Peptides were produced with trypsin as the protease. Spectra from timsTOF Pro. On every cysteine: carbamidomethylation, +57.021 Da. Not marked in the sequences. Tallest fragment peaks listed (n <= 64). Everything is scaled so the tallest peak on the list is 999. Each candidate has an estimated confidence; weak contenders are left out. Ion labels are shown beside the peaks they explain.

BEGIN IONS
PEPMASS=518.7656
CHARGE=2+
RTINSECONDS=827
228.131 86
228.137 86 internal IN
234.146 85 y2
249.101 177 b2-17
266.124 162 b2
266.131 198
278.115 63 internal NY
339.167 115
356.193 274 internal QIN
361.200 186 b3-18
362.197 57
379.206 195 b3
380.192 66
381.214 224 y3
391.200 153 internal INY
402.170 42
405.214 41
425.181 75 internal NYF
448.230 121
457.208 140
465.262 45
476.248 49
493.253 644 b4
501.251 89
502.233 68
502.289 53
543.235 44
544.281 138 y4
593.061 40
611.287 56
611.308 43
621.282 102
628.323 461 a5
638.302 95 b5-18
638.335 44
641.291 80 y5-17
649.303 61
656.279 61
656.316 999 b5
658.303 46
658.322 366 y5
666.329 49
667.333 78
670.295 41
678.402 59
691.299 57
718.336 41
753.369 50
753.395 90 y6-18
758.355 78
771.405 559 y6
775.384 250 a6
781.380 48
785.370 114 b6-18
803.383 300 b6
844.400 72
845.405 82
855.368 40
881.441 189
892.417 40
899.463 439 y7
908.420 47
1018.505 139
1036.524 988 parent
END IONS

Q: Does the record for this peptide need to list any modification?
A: Negative.

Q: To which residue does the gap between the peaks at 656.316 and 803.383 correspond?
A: The peaks are 147.067 apart, matching phenylalanine (F) with residue mass 147.068.

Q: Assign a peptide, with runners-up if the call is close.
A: HQINYFSK
Confidence: secure
Competing matches: none